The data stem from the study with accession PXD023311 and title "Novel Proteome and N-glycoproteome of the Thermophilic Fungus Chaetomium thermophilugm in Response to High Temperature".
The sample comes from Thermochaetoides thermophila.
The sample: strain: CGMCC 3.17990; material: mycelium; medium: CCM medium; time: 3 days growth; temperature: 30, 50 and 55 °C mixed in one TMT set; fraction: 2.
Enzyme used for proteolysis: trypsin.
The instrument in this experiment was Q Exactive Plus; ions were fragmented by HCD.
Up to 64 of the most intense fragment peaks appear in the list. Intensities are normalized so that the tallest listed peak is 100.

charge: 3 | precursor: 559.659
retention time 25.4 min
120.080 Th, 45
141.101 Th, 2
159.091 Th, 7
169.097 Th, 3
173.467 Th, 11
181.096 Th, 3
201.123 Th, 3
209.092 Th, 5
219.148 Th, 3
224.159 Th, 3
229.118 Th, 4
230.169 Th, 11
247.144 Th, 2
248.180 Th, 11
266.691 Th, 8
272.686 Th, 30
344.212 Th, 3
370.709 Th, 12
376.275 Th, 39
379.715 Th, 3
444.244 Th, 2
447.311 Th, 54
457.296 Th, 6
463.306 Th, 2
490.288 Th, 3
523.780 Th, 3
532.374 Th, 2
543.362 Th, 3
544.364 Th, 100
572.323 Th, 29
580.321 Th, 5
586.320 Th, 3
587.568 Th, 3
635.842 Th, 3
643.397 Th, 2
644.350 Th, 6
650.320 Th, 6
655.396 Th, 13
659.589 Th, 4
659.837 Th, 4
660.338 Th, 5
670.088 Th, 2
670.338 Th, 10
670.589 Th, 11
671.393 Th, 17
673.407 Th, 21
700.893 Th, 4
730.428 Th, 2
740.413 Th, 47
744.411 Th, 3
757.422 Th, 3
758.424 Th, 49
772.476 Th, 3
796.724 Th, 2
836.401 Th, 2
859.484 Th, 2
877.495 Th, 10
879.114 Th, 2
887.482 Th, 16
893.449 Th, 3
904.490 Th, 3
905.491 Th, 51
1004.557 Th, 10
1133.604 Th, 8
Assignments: y1 +K(tmt) (376.28) | y2 +A (447.31) | y2++ (224.16) | y3 +P (544.36) | y3++ (272.69) | y4 +E (673.41) | y5 +V (772.48) | b1 +(tmt)-N (344.21) | b2 +L (457.30) | b3 +D (572.32) | b4 +V (671.39) | b5 +S (758.42) | b6 +F (905.49) | b7 +V (1004.56) | b8 +E (1133.60) | y4-H2O (655.40) | b5-H2O (740.41) | b6-H2O (887.48) | a4 (643.40) | a5 (730.43) | a6 (877.50) | internal-PA-CO (141.10) | internal-PA (169.10) | internal-LD-CO (201.12) | internal-FV-CO (219.15) | internal-LD (229.12) | internal-FV (247.14) | immonium F (120.08) | tag ion (230.17)
Sequence: (tmt)-NLDVSFVEPAK(tmt) (confidence 0.99)
Mods: a TMT 6/10/11-plex tag on the N-terminus and a TMT 6/10/11-plex tag on K11
Chemical formula: C71[13C]8H127N15[15N]2O22
Theoretical neutral mass: 1675.9551 Da
Intensity explained: 78%
Bonds covered: 10 of 10
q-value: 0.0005
Organism: Chaetomium thermophilum